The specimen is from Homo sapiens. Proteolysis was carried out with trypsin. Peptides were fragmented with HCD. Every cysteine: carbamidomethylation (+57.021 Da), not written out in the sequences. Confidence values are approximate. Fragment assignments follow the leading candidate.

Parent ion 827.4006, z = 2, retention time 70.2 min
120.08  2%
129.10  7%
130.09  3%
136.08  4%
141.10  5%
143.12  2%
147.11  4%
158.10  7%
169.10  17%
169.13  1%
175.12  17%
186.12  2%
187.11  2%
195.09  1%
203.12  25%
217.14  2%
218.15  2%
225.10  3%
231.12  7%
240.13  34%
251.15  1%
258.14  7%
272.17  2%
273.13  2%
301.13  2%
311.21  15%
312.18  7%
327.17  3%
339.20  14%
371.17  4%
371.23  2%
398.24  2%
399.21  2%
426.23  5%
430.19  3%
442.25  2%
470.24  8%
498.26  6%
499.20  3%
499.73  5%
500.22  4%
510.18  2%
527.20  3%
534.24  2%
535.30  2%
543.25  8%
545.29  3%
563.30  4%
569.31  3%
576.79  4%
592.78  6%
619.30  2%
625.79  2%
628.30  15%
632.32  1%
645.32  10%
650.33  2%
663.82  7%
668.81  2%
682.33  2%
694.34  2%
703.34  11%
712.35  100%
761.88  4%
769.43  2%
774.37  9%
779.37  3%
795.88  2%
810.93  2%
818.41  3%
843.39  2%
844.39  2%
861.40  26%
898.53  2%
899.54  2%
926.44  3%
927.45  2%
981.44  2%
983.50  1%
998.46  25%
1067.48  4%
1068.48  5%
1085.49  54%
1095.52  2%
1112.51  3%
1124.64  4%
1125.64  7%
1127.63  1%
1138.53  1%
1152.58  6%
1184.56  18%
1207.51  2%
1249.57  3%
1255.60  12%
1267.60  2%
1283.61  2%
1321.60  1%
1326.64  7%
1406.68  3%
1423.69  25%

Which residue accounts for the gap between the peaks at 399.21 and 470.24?
Observed 71.03, residue mass 71.04, matched to alanine (A).

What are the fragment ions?
y1+ +R: 175.12
y2+ +H: 312.18
y3+ +W: 498.26
y4+ +F: 645.32
y5+ +E: 774.37
y6+ +S: 861.40
y7+ +H: 998.46
y7++: 499.73
y8+ +S: 1085.49
y8++: 543.25
y9+ +V: 1184.56
y9++: 592.78
y10+ +A: 1255.60
y10++: 628.30
y11+ +A: 1326.64
y11++: 663.82
y12+ +P: 1423.69
y12++: 712.35
y13++ +V: 761.88
b2+ +MV: 231.12
b4+ +PA: 399.21
b5+ +A: 470.24
b6+ +V: 569.31
y6-H2O+: 843.39
y7-NH3+: 981.44
y8-H2O+: 1067.48
y8-H2O++: 534.24
y10-H2O++: 619.30
y12-H2O++: 703.34
b11-H2O+: 1138.53
a2+: 203.12
a5+: 442.25
internal PA-CO: 141.10
internal PA: 169.10
internal VS: 187.11
internal SH: 225.10
internal PAA: 240.13
internal AVS: 258.14
internal VPAA: 339.20
internal PAAVS: 426.23
internal PAAVSH: 563.30
imm(F): 120.08
y8-H2O+ iso1: 1068.48

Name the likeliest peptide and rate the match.
MVPAAVSHSEFWHR [confident]